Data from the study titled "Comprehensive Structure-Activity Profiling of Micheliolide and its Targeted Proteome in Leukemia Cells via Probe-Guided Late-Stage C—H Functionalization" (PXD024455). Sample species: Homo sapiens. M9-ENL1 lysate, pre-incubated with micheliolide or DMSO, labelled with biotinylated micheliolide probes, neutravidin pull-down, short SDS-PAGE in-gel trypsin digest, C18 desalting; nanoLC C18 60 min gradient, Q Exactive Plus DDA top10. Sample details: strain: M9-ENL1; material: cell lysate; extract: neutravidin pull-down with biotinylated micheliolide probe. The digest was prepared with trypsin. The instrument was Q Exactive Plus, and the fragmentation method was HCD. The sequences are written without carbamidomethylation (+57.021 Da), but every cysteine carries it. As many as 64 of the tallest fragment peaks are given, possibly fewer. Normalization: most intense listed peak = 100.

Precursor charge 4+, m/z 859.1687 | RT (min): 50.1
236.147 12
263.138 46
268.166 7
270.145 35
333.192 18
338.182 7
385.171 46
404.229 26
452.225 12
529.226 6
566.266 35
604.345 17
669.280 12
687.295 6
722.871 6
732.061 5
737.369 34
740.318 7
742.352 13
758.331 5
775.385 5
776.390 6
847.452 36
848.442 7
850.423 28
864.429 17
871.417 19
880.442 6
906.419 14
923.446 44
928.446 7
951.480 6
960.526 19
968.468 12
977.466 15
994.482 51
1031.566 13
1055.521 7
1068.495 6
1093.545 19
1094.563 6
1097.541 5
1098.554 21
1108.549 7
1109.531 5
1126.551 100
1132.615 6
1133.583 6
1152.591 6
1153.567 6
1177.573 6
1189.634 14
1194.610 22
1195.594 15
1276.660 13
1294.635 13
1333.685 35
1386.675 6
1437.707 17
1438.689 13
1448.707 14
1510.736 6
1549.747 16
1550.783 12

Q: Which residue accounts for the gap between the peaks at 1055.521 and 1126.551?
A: The distance between the peaks is 71.030, which fits the residue mass of alanine (A), 71.037.

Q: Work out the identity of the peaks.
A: 338.182 y(2), 452.225 y(3), 566.266 y(4), 737.369 y(5), 923.446 y(6), 994.482 y(7), 1093.545 y(8), 1194.610 y(9), 1437.707 y(11), 1550.783 y(12), 263.138 b(2), 968.468 b(8), 1055.521 b(9), 1126.551 b(10), 1294.635 b(12), 1510.736 b(14), 906.419 y(6)-NH3, 977.466 y(7)-NH3, 1177.573 y(9)-NH3, 1108.549 b(10)-H2O, 1109.531 b(10)-NH3, 1549.747 b(15)-H2O, 1098.554 a(10), 270.145 int(PAT), 385.171 int(PATD), 529.226 int(PATDGS)

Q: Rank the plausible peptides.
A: YVLTGRYDSAPATDGSGTALGWTVAWK(carb)NNYR
Posterior probability: 90%

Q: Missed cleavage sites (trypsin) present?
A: 1 found, after R6.

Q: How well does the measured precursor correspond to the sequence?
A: The m/z calculates to 859.1695, so the error is -0.9 ppm.

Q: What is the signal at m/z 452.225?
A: The peak at m/z 452.225 is y(3): the last 3 residues (NYR), charge 1+.